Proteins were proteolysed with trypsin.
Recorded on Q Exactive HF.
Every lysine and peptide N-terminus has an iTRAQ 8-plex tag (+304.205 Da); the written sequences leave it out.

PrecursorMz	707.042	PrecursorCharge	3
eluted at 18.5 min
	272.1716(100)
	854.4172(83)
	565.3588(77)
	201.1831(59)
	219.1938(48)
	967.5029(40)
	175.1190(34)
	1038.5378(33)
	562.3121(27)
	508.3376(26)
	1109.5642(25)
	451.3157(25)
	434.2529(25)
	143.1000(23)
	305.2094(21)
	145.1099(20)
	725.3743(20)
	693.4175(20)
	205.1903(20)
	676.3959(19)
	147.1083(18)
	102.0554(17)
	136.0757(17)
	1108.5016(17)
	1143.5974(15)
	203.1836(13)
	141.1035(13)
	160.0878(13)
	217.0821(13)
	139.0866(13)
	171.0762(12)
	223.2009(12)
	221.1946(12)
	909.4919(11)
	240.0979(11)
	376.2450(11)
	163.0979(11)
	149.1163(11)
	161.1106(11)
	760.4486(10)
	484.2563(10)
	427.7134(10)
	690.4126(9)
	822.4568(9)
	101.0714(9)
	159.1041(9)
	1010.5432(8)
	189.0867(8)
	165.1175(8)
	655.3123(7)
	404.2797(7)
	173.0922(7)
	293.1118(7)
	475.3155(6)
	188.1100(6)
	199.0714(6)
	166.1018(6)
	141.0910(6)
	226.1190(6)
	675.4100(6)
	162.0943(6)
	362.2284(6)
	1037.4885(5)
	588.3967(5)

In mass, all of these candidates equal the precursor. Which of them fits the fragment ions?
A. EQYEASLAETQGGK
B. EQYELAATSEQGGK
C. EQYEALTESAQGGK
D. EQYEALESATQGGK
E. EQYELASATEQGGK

Chosen: B (EQYELAATSEQGGK).

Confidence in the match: 0.99
Fragment matches:
y1 451.32
y2 508.34
y3 565.36
y4 693.42
y5 822.46
y6 909.49
y7 1010.54
b1 434.25
b2 562.31
b3 725.37
b4 854.42
b5 967.50
b6 1038.54
b7 1109.56
y4-H2O 675.41
y4-NH3 676.40
Q immonium 101.07
E immonium 102.06
Y immonium 136.08
tag ion 305.21